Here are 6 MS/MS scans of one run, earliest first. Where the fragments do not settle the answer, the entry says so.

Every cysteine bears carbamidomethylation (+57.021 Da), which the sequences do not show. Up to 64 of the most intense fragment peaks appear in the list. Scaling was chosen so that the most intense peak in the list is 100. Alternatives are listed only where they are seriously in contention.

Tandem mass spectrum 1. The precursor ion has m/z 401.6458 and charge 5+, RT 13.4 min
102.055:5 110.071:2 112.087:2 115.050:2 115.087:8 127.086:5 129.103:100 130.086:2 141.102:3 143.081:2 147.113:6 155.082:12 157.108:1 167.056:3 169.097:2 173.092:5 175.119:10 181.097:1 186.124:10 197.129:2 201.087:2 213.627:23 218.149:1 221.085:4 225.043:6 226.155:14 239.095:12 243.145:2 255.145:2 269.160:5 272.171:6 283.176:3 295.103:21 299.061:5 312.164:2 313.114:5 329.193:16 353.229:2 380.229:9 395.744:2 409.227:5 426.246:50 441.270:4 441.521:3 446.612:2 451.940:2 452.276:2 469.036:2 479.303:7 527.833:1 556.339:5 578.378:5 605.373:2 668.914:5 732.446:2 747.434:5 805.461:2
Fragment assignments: no ion series assigned
Proposed peptides: unassigned

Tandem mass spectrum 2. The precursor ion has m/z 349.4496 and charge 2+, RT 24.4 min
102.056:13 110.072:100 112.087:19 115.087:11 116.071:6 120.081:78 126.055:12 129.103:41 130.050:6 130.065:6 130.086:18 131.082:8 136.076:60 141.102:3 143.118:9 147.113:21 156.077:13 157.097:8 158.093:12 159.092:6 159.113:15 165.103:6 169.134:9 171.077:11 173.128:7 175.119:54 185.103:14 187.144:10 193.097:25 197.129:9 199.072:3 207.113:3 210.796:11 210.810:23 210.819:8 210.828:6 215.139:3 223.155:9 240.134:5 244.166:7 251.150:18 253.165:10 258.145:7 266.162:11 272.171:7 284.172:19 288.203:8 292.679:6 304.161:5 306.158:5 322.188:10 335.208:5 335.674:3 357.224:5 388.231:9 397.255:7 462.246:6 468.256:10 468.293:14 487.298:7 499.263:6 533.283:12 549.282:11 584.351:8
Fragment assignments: no ion series assigned
Proposed peptides: no confident match

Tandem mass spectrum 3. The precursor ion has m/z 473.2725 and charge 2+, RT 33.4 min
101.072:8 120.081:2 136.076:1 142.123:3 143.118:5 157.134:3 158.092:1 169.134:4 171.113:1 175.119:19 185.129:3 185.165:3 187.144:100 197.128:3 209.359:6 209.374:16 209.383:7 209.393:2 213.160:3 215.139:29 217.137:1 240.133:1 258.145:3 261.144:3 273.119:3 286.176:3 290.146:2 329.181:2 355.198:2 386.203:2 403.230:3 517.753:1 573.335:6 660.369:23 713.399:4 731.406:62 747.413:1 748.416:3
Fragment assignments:
* 175.12 = y1 +R
* 290.15 = y2 +D
* 403.23 = y3 +I
* 731.41 = y6 +LQS
* 215.14 = b2 +TL
* 158.09 = y1-NH3
* 273.12 = y2-NH3
* 386.20 = y3-NH3
* 713.40 = y6-H2O
* 197.13 = b2-H2O
* 187.14 = a2
* 329.18 = internal LQS
* 101.07 = imm Q
Proposed peptides:
1. TLLQSIDR, toss-up

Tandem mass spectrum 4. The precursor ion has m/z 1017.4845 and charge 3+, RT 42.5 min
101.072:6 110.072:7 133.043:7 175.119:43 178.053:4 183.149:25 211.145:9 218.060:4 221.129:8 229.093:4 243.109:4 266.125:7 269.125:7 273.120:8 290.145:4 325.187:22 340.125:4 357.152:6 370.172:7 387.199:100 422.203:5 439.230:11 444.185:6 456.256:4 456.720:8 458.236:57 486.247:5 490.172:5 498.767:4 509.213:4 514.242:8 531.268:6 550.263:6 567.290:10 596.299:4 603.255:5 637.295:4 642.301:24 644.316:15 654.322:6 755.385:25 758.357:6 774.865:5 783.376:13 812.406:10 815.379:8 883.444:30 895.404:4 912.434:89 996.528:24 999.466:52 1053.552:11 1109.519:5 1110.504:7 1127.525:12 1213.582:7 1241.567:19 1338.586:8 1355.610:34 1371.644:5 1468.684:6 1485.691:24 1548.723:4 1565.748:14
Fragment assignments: no ion series assigned
Proposed peptides: no confident match

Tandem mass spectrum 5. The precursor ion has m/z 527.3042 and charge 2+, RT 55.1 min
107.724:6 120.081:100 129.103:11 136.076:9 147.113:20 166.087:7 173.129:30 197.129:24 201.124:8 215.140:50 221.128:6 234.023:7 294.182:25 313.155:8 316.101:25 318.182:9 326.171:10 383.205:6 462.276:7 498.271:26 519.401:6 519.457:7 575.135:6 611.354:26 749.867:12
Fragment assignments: no ion series assigned
Proposed peptides: no confident match

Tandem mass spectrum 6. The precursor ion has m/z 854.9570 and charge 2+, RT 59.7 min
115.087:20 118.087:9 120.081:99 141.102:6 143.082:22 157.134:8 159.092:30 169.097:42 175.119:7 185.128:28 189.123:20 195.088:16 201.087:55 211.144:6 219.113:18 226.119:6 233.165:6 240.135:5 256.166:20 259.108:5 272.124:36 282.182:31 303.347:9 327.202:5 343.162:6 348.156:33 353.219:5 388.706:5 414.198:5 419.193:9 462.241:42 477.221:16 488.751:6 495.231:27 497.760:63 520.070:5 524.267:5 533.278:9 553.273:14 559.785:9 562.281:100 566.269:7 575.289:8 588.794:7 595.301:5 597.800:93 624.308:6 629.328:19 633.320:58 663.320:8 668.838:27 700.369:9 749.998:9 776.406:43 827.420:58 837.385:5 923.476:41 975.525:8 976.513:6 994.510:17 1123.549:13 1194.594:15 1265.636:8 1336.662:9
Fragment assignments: no ion series assigned
Proposed peptides: no peptide assigned

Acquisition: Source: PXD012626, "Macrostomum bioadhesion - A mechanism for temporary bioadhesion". Sample organism: Macrostomum lignano. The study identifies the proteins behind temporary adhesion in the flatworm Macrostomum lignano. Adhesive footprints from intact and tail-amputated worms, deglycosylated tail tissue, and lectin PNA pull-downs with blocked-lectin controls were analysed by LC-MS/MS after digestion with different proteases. The sample: strain: DV1; material: tail tissue; extract: deglycosylated. The enzyme used for digestion was trypsin. Fragment spectra were generated by HCD and measured on Q Exactive.